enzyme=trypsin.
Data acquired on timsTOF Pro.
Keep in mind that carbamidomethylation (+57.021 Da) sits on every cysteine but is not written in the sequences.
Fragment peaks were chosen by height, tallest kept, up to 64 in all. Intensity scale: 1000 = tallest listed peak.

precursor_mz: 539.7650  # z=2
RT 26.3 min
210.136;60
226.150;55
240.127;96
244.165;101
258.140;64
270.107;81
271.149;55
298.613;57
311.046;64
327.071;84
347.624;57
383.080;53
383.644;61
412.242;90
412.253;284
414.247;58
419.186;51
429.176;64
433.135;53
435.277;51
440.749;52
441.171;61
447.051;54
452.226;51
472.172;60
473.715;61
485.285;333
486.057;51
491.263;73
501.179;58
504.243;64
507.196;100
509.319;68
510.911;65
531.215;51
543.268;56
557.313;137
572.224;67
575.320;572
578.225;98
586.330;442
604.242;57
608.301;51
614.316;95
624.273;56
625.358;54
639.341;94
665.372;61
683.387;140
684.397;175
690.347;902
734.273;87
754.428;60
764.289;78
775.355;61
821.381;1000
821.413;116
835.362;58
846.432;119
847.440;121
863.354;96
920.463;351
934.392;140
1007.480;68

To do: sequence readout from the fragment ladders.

The precursor is at m/z 539.7650, its charge is 2+, and its neutral mass is 1077.515 Da.

y series | from C-terminus | start H2O + H+ (19.018):
y2 244.165: +225.147 = possibly K + P (order not shown)
y4 412.253: +168.088 = possibly A + P (order not shown)
y5 575.320: +163.067 = Y
y6 690.347: +115.027 = D
y7 821.381: +131.034 = M
y8 920.463: +99.082 = V
y9 1007.480: +87.017 = S
Going from the last y ion to the whole peptide (MH+): 71.04 = A

Start at 1.007 (a proton) and follow the b series from the N-terminus:
b(n) 258.140: +257.133 = possibly A + W, or E + K, or R + T (order not shown)
b(n) 835.362: +577.222 = residues left unassigned
Subtracting water and the last b ion from MH+: 225.15 = possibly K + P (order not shown)

So far the sequence reads ASVMDY{168.088}{225.147}, with masses in place of the unread parts.

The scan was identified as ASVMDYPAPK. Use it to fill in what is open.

168.088 = PA (calculated 168.090)
225.147 = PK (calculated 225.148)
Calculated mass 1077.516 Da; observed 1077.515 Da.

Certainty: 0.99
Annotated peaks:
* 244.165 = y2
* 258.140 = b3
* 412.253 = y4
* 452.226 = y8-NH3 2+
* 504.243 = y9 2+
* 575.320 = y5
* 690.347 = y6
* 821.381 = y7
* 835.362 = b8
* 920.463 = y8
* 1007.480 = y9